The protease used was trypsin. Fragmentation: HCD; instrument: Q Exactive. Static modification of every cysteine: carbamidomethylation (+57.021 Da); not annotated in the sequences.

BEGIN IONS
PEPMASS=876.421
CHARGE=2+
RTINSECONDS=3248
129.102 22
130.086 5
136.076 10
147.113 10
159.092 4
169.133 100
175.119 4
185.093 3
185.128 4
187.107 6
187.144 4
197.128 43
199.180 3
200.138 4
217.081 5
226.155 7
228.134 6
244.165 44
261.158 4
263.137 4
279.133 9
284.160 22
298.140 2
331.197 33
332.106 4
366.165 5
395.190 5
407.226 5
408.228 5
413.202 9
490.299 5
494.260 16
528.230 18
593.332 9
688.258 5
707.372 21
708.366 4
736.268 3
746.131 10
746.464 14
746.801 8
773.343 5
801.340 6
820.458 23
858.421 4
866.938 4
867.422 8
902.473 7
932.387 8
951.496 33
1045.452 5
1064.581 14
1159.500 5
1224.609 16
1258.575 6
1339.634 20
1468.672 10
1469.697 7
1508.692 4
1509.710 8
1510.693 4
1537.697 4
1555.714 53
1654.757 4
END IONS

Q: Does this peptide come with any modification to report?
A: Negative.

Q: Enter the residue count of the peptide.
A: It has 15 residues.

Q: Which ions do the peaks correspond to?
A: y(1) (147.113), y(2) (244.165), y(3) (331.197), y(4) (494.260), y(5) (593.332), y(6) (707.372), y(7) (820.458), y(8) (951.496), y(9) (1064.581), y(10) (1224.609), y(11) (1339.634), y(12) (1468.672), y(13) (1555.714), y(14) (1654.757), b(2) (197.128), b(3) (284.160), b(4) (413.202), b(5) (528.230), b(6) (688.258), b(7) (801.340), b(8) (932.387), b(10) (1159.500), b(11) (1258.575), b(13) (1508.692), y(1)-H2O (129.102), y(1)-NH3 (130.086), y(2)-H2O (226.155), y(13)-H2O (1537.697), b(4)-H2O (395.190), a(2) (169.133), precursor-H2O^2+ (867.422), internal-SP (185.093), internal-VS (187.107), internal-LN-CO (200.138), internal-SE (217.081), internal-LN (228.134), internal-VY (263.137), internal-SED (332.106), immonium Y (136.076)

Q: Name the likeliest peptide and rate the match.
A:
1. PVSEDCLMLNVYSPK (prob. 0.99)

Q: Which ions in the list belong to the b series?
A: b2, b3, b4, b5, b6, b7, b8, b10, b11 and b13.

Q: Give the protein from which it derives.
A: Carboxylic ester hydrolase (PSYICH_LOCUS3171, A0A9P0CPX3), residues 96 to 110.

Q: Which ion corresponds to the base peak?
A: m/z 169.133 is identified as a(2), representing the first 2 residues (PV), charge 1+, minus CO.

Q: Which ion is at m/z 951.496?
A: mz=951.496; ion=y(8); description=the last 8 residues (MLNVYSPK), charge 1+